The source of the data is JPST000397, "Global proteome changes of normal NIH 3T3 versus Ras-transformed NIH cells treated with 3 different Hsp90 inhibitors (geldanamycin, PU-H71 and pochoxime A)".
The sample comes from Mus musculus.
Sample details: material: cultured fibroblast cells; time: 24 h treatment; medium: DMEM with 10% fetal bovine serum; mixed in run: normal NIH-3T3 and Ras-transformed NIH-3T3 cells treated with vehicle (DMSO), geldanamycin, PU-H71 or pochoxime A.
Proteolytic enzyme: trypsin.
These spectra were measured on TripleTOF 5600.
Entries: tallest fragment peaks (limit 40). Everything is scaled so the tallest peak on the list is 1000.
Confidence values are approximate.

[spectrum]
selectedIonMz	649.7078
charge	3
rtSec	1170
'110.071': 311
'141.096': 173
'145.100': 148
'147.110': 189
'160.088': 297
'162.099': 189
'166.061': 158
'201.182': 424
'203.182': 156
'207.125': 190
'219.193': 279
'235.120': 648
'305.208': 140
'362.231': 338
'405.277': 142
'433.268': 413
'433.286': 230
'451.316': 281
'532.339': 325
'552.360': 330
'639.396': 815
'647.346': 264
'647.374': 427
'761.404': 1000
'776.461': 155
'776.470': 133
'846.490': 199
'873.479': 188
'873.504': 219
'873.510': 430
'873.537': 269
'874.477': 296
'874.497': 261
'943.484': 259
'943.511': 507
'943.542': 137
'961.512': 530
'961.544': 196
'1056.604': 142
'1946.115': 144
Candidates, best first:
1) [iTRAQ8plex]-GAVDGGLSIPHSTK[iTRAQ8plex] 99%
Modifications: an iTRAQ 8-plex tag on the N-terminus and an iTRAQ 8-plex tag on K14
Monoisotopic mass: 1946.1046 Da
Precursor error: -1.6 ppm
Intensity explained: 62%
Source protein: Large ribosomal subunit protein uL18 (Rpl5, P47962)
Species: Mus musculus
Observed mass: 1946.102 Da
Peaks accounted for: 110.071 [Imm-H]; 207.125 [internal-PH-CO]; 235.120 [internal-PH]; 362.231 [b1+]; 405.277 [a2+]; 433.268 [b2+]; 451.316 [y1+]; 532.339 [b3+]; 552.360 [y2+]; 639.396 [y3+]; 647.374 [b4+]; 761.404 [b6+]; 776.461 [y4+]; 846.490 [a7+]; 873.510 [y5+]; 874.497 [b7+]; 943.511 [b8-H2O+]; 961.512 [b8+]; 1056.604 [b9-H2O+]